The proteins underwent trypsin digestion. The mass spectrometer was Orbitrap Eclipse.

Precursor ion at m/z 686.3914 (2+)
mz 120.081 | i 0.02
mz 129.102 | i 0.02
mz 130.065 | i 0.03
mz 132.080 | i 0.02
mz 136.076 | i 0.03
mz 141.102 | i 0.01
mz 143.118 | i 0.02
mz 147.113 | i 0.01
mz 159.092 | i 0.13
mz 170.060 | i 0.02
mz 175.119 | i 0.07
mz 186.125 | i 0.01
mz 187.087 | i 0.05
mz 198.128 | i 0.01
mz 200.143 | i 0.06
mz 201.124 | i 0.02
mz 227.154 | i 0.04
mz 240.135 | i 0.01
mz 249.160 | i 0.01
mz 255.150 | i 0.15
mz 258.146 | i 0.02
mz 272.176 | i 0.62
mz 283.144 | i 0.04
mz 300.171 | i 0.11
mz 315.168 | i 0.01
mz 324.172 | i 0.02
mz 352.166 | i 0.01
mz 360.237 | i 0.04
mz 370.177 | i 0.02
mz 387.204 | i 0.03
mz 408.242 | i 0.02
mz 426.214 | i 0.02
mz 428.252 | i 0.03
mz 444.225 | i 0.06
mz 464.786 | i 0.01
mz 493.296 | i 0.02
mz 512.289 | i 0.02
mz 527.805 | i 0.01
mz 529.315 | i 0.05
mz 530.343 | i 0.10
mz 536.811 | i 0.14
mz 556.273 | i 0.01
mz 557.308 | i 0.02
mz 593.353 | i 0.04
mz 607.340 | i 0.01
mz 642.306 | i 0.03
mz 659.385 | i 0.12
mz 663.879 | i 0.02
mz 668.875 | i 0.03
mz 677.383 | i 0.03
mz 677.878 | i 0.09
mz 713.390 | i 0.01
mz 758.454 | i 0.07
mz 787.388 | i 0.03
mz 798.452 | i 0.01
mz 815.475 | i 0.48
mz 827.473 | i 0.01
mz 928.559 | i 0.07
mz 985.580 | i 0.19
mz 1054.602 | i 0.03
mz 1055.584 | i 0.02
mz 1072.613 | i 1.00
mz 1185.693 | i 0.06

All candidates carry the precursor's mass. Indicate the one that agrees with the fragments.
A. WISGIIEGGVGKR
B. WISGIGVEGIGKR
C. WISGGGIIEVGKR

The answer is B, WISGIGVEGIGKR. For the b and y ions, the match counts are 16 for A, 19 for B and 13 for C.

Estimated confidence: 0.99
Identified fragments: Imm-W 159.092; y1 175.119; internal-GK 186.125; internal-IS 201.124; internal-ISG-H2O 240.135; internal-ISG 258.146; a2 272.176; b2 300.171; internal-SGIG 315.168; y3 360.237; b3 387.204; y8(2+) 408.242; b4-H2O 426.214; b4 444.225; y9(2+) 464.786; y10(2+) 493.296; y11-H2O(2+) 527.805; a5 529.315; y5 530.343; y11(2+) 536.811; b5 557.308; y12(2+) 593.353; y6 659.385; precursor-H2O(2+) 677.383; precursor-NH3(2+) 677.878; y7 758.454; y8-NH3 798.452; y8 815.475; y9 928.559; y10 985.580; y11-H2O 1054.602; y11-NH3 1055.584; y11 1072.613; y12 1185.693